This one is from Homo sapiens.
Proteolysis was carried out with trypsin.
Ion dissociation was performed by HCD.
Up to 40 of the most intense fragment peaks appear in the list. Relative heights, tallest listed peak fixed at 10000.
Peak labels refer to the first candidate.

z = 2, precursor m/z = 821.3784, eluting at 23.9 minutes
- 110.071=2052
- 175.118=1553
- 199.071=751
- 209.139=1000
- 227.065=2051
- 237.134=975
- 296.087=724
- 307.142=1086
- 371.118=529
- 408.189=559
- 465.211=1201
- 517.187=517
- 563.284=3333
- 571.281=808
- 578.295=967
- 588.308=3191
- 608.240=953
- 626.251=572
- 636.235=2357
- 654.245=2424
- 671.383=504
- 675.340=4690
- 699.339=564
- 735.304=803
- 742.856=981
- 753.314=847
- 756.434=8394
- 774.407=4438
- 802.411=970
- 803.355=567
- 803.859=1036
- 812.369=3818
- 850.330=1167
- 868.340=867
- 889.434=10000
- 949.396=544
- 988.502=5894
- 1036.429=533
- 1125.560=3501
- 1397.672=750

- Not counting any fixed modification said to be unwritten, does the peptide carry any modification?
  Yes, namely acetylation on the N-terminus.

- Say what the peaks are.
  y1 +R = 175.118, y5 = 588.308, y6 +S = 675.340, y7 +V = 774.407, y8 +D = 889.434, y9 +V = 988.502, y10 +H = 1125.560, y10^2 = 563.284, y13 +SGQ = 1397.672, y13^2 = 699.339, y14^2 +S = 742.856, b5 = 517.187, b6 +H = 654.245, b7 +V = 753.314, b8 +D = 868.340, y5-17 = 571.281, b2-18 = 227.065, b4-18 = 371.118, b6-18 = 636.235, b7-18 = 735.304, b8-18 = 850.330, b9-18 = 949.396, b10-18 = 1036.429, a6 = 626.251, prec-18^2 = 812.369, HV-28 internal = 209.139, HV internal = 237.134, imm H = 110.071

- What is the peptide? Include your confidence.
  #1 (ac)-DSSGQHVDVSPTSQR | 0.99